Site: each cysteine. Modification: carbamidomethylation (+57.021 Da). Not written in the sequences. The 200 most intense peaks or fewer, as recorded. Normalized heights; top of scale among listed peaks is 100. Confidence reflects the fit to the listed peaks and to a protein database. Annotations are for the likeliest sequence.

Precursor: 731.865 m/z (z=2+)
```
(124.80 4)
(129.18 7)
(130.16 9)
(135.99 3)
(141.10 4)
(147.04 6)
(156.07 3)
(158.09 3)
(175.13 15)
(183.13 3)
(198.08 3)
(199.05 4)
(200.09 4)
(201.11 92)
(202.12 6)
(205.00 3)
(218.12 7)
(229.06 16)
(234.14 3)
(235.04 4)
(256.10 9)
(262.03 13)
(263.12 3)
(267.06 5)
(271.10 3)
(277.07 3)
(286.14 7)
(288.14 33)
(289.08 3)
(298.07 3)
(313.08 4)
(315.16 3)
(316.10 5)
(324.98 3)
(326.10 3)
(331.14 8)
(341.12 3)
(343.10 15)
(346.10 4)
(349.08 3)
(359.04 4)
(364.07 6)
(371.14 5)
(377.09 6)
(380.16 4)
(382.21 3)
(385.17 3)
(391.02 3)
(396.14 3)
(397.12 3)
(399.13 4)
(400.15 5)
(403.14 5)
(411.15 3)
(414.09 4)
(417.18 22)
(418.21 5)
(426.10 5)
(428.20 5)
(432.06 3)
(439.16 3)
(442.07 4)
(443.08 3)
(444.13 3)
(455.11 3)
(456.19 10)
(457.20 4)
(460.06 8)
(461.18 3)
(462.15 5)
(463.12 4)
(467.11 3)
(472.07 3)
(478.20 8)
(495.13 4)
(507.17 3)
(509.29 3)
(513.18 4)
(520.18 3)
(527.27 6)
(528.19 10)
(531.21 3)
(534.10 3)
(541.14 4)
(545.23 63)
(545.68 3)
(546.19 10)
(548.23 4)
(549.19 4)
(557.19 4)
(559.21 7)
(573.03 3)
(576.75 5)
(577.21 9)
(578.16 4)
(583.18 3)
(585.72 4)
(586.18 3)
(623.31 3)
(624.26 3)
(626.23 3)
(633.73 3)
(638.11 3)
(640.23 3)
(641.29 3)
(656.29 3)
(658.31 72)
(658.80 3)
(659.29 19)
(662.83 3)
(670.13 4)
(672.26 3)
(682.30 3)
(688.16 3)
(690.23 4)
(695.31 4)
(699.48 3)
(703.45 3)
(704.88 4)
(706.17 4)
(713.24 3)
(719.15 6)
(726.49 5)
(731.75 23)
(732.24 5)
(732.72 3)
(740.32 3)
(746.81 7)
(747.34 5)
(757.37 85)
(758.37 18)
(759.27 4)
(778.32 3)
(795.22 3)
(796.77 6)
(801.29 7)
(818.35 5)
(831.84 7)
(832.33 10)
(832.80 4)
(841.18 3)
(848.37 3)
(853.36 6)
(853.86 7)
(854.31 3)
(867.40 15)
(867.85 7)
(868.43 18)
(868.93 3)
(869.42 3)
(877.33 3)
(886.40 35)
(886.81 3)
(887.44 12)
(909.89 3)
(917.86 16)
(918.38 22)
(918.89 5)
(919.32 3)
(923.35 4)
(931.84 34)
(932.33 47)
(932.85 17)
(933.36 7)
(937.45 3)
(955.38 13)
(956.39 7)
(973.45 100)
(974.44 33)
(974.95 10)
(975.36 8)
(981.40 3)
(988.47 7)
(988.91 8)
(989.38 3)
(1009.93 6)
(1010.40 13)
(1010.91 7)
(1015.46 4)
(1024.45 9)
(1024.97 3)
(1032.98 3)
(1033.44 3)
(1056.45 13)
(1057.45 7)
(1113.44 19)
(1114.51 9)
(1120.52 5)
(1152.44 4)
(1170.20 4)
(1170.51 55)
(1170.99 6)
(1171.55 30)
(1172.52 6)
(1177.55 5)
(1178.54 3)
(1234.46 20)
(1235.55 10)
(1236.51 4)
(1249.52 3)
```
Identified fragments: 973.45 y_8 | 201.11 a_2 | 757.37 y_6 | 658.31 y_5 | 545.23 y_4 | 886.40 y_7 | 288.14 y_2 | 974.44 y_8 13C | 918.38 b_9 | 417.18 y_3 | 1234.46 y_11 | 758.37 y_6 13C | 868.43 y_7-H2O | 229.06 b_2 | 175.13 y_1 | 343.10 b_4 | 955.38 y_8-H2O | 1235.55 y_11 13C | 528.19 y_4-NH3 | 577.21 b_6 | 286.14 b_3 | 527.27 y_4-H2O | 1177.55 y_10 | 418.21 y_3 13C | 1120.52 y_9 | 462.15 a_5 | 578.16 b_6 13C | 706.17 b_7 | 688.16 b_7-H2O | 472.07 b_5-H2O | 1178.54 y_10 13C
Rank 1: DIGGM(+15.99)SEVIQELR [0.99]
Mods: oxidation on M5
Calculated monoisotopic mass: 1461.7133 Da
Backbone bonds with an ion: 11 of 12
Source protein: Vesicle-fusing ATPase (Tery_2337, Q112L7)
Residues: 106-118
Species: Trichodesmium erythraeum
Precursor neutral mass: 1461.715 Da
Residues the ladder does not order: D1-I2

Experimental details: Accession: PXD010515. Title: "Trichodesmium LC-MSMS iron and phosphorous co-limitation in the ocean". In terms of species, the sample is from Trichodesmium erythraeum IMS101. The sample: strain: IMS101. The digestion used trypsin. Run on Orbitrap Fusion. Fragments were measured at unit resolution, so match them within 0.5 m/z.